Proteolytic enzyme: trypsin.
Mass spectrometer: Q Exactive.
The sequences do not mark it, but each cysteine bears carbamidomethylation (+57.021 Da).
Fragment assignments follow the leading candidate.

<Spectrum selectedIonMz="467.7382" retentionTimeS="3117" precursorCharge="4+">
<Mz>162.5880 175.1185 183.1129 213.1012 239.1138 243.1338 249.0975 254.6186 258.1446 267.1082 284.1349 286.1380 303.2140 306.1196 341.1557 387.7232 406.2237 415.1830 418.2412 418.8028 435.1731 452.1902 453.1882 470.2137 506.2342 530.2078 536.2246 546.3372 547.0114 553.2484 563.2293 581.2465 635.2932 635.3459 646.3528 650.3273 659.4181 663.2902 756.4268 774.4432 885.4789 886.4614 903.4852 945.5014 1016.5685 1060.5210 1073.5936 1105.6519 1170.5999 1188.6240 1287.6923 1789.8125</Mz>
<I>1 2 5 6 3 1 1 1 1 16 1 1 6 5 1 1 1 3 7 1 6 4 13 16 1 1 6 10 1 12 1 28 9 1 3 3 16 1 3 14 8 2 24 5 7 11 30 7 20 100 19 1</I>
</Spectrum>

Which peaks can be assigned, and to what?
303.2140 (y(2)), 418.2412 (y(3)), 546.3372 (y(4)), 659.4181 (y(5)), 774.4432 (y(6)), 387.7232 (y(6)^2), 903.4852 (y(7)), 1016.5685 (y(8)), 1073.5936 (y(9)), 1188.6240 (y(10)), 1287.6923 (y(11)), 267.1082 (b(2)), 453.1882 (b(3)), 581.2465 (b(4)), 756.4268 (y(6)-18), 885.4789 (y(7)-18), 886.4614 (y(7)-17), 1170.5999 (y(10)-18), 635.3459 (y(11)-18^2), 249.0975 (b(2)-18), 435.1731 (b(3)-18), 563.2293 (b(4)-18), 663.2902 (b(5)-17), 239.1138 (a(2)), 553.2484 (a(4)), 243.1338 (int LE), 286.1380 (int N[Deamidated]GL), 415.1830 (int N[Deamidated]GLE)

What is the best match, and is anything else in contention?
HEWQVN[Deamidated]GLEDIKDRK (0.95)

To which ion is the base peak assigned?
Ion y(10) is the peak at m/z 1188.6240: the last 10 residues (NGLEDIKDRK), charge 1+.